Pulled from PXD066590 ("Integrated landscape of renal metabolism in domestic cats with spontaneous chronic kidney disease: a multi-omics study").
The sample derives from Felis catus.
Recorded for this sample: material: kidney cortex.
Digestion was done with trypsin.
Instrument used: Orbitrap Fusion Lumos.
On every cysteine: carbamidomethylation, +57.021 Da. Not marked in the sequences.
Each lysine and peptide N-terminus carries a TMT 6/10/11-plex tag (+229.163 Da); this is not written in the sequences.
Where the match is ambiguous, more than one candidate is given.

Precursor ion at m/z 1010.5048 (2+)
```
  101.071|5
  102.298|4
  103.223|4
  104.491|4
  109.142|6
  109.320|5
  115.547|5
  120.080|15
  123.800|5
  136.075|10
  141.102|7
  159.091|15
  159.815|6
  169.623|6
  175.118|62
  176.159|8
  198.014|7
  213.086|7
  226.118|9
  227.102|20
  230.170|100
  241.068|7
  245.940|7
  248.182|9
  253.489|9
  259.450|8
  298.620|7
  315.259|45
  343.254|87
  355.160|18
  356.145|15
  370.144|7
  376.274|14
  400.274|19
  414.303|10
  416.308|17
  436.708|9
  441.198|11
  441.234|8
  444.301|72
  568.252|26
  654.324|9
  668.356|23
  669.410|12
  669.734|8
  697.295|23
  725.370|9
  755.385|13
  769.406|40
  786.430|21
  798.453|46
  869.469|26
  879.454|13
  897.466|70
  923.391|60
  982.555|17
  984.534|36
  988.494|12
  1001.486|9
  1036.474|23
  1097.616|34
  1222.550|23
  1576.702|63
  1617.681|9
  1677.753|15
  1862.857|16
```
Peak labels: y1 = 175.118; y4 = 568.252; y5 = 697.295; y7 = 923.391; y8 = 1036.474; y9 = 1222.550; y12 = 1576.702; y13 = 1677.753; b1 = 343.254; b2 = 444.301; b4 = 669.410; b5 = 798.453; b6 = 984.534; b7 = 1097.616; a1 = 315.259; a2 = 416.308; PQ internal = 226.118; PE internal = 227.102; PQE internal = 355.160; PEE internal = 356.145; PQEWL internal = 654.324; imm. Q = 101.071; imm. F = 120.080; imm. W = 159.091; whole tag = 230.170
Top hit: LTPQEWLPEEFMDR [0.99]
Molecular formula: C89[13C]4H139N20[15N]O27S
Monoisotopic mass: 2018.9975 Da
Mass error: -1.2 ppm
Matched intensity: 63%
Source protein: Pyridine nucleotide-disulfide oxidoreductase domain-containing protein 2 (PYROXD2, A0ABI7YAR8)
Taxon: Felis catus
Order not fixed by the main ion series: P3-Q4, P8-E9, F11-D13